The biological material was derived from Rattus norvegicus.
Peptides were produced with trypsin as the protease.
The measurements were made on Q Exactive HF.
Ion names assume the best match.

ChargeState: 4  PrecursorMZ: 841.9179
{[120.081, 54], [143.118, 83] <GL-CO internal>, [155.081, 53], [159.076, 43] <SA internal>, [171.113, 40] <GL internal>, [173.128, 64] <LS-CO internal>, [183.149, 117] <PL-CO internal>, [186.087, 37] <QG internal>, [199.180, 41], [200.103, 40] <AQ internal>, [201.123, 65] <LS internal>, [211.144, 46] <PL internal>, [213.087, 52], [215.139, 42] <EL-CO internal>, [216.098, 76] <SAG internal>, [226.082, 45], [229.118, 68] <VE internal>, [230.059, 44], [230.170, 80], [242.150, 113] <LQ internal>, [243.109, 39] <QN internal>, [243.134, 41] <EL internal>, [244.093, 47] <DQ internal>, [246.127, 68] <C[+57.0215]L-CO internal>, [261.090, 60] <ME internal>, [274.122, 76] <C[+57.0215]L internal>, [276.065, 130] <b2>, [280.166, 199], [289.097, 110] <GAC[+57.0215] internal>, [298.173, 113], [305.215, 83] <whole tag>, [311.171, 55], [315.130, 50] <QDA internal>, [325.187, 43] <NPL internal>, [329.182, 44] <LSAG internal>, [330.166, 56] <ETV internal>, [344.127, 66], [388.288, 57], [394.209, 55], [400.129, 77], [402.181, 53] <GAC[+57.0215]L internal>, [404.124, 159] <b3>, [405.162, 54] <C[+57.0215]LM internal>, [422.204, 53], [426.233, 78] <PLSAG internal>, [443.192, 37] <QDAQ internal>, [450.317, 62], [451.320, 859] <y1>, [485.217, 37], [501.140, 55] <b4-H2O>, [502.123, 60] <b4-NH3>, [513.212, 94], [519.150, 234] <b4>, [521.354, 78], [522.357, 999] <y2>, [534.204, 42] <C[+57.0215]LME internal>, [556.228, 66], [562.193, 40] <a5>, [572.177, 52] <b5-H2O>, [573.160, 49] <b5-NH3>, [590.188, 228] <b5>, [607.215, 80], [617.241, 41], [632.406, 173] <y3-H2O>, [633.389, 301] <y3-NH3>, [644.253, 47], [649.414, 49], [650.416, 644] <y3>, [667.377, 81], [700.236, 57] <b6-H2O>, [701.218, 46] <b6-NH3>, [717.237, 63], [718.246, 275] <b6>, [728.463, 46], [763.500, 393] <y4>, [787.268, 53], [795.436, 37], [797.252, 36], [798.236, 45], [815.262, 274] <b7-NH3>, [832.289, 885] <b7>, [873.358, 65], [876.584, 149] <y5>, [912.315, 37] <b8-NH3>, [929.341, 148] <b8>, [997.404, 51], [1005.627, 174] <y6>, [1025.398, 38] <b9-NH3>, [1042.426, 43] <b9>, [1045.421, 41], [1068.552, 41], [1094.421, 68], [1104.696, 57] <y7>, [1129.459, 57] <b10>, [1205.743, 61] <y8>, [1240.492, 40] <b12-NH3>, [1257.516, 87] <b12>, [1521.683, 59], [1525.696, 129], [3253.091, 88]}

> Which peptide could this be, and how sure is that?
C[+57.0215]DQDAQNPLSAGLQGAC[+57.0215]LMETVELLQAK[+304.2071] - 99%

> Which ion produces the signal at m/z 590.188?
m/z 590.188 is due to b5, that is, the first 5 residues (CDQDA), charge 1+.